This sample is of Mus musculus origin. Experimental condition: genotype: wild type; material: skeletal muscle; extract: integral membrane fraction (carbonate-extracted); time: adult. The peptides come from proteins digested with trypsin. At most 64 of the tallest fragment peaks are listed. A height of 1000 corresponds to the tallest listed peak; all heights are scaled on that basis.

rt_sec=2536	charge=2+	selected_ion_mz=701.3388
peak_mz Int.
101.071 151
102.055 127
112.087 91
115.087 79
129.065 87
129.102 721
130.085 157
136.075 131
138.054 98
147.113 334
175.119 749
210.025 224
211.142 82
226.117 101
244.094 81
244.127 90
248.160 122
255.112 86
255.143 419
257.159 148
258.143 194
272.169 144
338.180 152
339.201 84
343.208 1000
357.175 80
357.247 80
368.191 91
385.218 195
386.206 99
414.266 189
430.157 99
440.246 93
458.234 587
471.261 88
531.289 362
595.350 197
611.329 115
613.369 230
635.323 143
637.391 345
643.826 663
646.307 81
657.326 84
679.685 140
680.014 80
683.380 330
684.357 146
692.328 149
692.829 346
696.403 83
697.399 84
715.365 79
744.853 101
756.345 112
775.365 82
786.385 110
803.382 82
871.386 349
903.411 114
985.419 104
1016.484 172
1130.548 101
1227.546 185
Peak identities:
- 101.071: immonium Q
- 102.055: immonium E
- 112.087: immonium R-NH3
- 175.119: y1
- 255.112: b2-NH3
- 357.175: int(NLE)
- 531.289: y4
- 635.323: y10-NH3(2+)
- 643.826: y10(2+)
- 646.307: y5
- 692.328: p-H2O(2+)
- 692.829: p-NH3(2+)
- 775.365: y6
- 871.386: b7
- 903.411: y7
- 985.419: b8
- 1016.484: y8
- 1130.548: y9
- 1227.546: b10
Call: DRNLQEDNLER (0.99)
Calculated mass: 1400.6644 Da; Explained intensity: 33%; Bonds covered: 9 of 10; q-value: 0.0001; Protein match: Transmembrane emp24 domain-containing protein 1 (Tmed1, Q3V009); Stretches of unproven order: L9-E10